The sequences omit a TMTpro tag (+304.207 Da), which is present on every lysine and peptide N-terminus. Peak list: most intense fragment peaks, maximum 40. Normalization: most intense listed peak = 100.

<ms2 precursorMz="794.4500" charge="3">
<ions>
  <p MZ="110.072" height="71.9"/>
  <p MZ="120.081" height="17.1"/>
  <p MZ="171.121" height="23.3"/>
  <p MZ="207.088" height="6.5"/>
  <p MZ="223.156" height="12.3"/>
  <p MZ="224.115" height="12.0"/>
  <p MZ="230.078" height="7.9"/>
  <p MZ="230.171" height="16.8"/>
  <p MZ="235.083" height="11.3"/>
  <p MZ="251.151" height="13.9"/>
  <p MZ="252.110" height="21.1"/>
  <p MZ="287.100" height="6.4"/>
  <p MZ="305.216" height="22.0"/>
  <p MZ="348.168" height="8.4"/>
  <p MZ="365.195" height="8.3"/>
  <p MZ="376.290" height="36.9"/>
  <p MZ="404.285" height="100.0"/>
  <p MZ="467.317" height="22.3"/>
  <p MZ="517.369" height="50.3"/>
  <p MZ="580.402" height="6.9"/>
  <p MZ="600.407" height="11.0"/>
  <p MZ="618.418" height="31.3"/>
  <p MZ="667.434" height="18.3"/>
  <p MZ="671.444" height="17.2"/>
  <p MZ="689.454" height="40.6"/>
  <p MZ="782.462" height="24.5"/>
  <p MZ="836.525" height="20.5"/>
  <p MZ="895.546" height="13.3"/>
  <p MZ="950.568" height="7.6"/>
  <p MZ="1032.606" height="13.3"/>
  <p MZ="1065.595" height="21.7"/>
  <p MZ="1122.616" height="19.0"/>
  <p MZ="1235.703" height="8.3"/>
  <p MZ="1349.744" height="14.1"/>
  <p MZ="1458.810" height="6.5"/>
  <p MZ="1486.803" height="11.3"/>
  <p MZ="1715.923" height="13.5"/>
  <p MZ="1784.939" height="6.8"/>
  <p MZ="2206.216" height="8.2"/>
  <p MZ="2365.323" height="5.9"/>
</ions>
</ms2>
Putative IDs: not identified
Measured neutral mass: 2380.328 Da

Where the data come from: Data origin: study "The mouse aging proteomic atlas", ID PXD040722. The material is from Mus musculus. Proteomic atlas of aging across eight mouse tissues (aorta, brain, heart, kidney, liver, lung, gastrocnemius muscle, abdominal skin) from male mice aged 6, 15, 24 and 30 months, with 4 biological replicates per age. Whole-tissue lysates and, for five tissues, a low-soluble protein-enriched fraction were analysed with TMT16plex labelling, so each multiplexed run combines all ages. Conditions of this sample: strain: C57BL/6J; genotype: wild type; mixed in run: ages 6, 15, 24 and 30 months. For digestion, trypsin was used. Which instrument? Orbitrap Fusion Lumos.